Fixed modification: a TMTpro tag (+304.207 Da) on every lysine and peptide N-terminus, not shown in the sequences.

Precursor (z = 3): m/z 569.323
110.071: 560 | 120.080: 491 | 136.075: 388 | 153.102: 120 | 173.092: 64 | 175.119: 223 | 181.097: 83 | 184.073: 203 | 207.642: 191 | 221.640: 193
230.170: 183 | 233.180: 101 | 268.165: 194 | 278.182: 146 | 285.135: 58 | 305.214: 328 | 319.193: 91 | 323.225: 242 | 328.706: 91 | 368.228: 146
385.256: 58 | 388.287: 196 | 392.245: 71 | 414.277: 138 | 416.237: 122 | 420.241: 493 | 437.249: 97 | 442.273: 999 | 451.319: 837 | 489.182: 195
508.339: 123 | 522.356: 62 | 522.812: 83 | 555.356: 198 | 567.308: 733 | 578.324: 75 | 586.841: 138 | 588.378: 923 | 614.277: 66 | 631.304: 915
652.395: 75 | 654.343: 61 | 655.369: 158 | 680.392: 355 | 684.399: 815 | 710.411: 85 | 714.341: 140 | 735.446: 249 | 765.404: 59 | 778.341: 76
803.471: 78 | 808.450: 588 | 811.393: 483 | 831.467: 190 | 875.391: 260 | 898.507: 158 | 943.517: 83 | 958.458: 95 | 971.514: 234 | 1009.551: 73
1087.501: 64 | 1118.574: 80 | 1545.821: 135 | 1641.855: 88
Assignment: N(deam)FIQYFHK - 99%
Mods: deamidation on N1; Explained intensity: 45%; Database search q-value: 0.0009; Source protein: Eukaryotic translation initiation factor 3 subunit L (Eif3l, Q8QZY1); Taxon: Mus musculus; Precursor neutral mass: 1704.947 Da; Residues whose order the peaks leave open: none
Fragment annotation: 110.071 imm. H, 120.080 imm. F, 136.075 imm. Y, 285.135 int. FH, 305.214 tag ion, 368.228 y3++, 392.245 a1+, 420.241 b1+, 451.319 y1+, 567.308 b2+, 588.378 y2+, 652.395 a3+, 680.392 b3+, 735.446 y3+, 808.450 b4+, 898.507 y4+, 943.517 a5+, 971.514 b5+, 1118.574 b6+

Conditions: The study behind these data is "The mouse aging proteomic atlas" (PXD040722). Source organism: Mus musculus. The sample: strain: C57BL/6J; genotype: wild type; mixed in run: ages 6, 15, 24 and 30 months. The proteins underwent trypsin digestion. Measurements were performed with Orbitrap Fusion Lumos as the instrument.